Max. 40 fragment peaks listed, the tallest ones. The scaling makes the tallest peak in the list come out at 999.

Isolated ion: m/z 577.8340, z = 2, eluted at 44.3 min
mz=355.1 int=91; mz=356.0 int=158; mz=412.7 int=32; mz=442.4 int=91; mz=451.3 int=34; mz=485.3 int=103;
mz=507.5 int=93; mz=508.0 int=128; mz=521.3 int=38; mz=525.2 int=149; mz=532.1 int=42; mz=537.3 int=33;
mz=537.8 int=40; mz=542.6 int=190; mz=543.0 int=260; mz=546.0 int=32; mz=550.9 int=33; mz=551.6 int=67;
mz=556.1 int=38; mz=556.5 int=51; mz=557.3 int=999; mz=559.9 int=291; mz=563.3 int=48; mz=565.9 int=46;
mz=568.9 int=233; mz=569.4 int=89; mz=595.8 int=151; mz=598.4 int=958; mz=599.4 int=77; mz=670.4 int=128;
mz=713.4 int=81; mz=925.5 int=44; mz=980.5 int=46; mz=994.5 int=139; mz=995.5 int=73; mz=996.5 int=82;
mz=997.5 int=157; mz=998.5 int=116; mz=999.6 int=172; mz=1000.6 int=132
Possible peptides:
1) [+304.2071]-HDLPGVGR, 99%
Mods: a TMTpro tag on the N-terminus; Molecular formula: C44[13C]7H84N14[15N]2O14; Monoisotopic mass: 1153.6528 Da; Explained intensity: 47%; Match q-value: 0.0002; From protein: Choline dehydrogenase (KY5_7983c, A0A291QMQ5); Protein positions: 284-291; Species: Streptomyces formicae; Stretches of unproven order: P4-G7
Ion assignments: 485.3 is y5; 598.4 is y6; 713.4 is y7; 442.4 is b1; 557.3 is b2; 670.4 is b3; 980.5 is b7; 568.9 is precursor-H2O++; 599.4 is y6 M+1

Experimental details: Organism: Streptomyces formicae. Recorded for this sample: material: whole-cell biomass; medium: SFM agar; time: 5 days growth. Peptides were produced with trypsin as the protease. Mass spectrometer: Orbitrap Eclipse. Fragmentation method: CID. Expect fragment mass errors of up to 0.5 m/z.